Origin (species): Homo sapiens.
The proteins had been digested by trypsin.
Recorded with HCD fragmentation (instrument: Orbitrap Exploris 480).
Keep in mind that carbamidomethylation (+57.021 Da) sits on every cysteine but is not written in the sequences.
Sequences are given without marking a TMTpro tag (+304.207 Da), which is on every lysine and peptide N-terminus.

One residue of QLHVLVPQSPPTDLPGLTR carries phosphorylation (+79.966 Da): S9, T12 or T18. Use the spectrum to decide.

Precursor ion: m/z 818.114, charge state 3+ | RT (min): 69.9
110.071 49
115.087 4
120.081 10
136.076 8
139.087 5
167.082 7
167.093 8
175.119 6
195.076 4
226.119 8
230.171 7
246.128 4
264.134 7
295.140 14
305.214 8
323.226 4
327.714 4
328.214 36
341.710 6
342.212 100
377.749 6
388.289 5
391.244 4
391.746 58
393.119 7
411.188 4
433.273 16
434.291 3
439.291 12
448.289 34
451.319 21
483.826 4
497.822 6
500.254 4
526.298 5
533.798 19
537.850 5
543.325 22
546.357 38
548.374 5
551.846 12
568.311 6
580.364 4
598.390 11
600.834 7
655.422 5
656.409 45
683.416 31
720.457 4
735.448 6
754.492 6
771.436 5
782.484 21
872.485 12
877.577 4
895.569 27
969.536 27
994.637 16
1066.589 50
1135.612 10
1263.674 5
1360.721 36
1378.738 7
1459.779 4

Modified at S9: QLHVLVPQS(+79.97)PPTDLPGLTR. Compatible with y10++ at 533.798, y9 at 969.536 and y10 at 1066.589: S9. Not compatible: T12. On the basis of y6 at 656.409, y9 at 969.536 and y10 at 1066.589, the site that fits is S9, not T18.

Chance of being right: 99%
Peak annotations:
110.071,Imm-H
175.119,y1
226.119,int. PQ
305.214,tag ion
342.212,b3++
391.746,b4++
393.119,int. PQS(+79.97)
411.188,int. PPTD
433.273,b1
448.289,b5++
497.822,b6++
526.298,y5-NH3
533.798,y10++
543.325,y5
546.357,b2
568.311,y11-H3PO4++
655.422,a3
656.409,y6
683.416,b3
754.492,a4
771.436,y7
782.484,b4
872.485,y8
895.569,b5
969.536,y9
994.637,b6
1066.589,y10
1135.612,y11-H3PO4
1263.674,y12-H3PO4
1360.721,y13-H3PO4
1459.779,y14-H3PO4